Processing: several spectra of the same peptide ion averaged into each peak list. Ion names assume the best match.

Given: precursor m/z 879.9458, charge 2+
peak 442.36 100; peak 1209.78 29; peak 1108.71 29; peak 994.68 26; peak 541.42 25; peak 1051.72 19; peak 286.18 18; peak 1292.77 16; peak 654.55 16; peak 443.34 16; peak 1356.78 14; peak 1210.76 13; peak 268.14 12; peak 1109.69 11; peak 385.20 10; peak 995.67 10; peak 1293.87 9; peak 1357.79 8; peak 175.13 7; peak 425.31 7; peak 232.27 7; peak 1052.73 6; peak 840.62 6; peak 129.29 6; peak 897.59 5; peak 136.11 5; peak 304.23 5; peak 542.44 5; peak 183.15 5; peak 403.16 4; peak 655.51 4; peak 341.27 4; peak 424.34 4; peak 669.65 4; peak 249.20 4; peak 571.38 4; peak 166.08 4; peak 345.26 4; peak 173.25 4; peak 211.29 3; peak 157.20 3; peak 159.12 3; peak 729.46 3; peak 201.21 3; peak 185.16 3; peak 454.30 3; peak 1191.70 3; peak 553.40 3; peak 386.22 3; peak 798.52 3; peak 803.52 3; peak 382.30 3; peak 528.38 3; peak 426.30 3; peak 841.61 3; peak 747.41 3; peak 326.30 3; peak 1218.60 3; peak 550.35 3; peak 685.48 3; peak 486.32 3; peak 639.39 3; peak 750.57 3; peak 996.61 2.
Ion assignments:
442.36,y4
1209.78,y12
1108.71,y11
994.68,y9
541.42,y5
1051.72,y10
286.18,b3-18
654.55,y6
443.34,y4 isotope
1356.78,y13
1210.76,y12 isotope
1109.69,y11 isotope
385.20,b4-18
995.67,y9 isotope
1357.79,y13 isotope
425.31,y4-17
232.27,y2
1052.73,y10 isotope
840.62,y7
897.59,y8
304.23,b3
542.44,y5 isotope
403.16,b4
655.51,y6 isotope
424.34,y4-18
345.26,y3
157.20,y1-18
159.12,immonium W
185.16,b2-18
1191.70,y12-18
841.61,y7 isotope
747.41,b8-18
1218.60,b12
550.35,b5
Leading candidate: DSTVM(+15.99)TGGPGWIVPLGR
Match confidence: 0.99
Modifications: oxidation on M5 | Elemental formula: C77H123N21O24S | Order not shown by the fragments: D1-T3, G16-R17

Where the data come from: The biological material was derived from Zea mays. Fragmentation method: HCD. Fragments were measured at unit resolution, so match them within 0.5 m/z.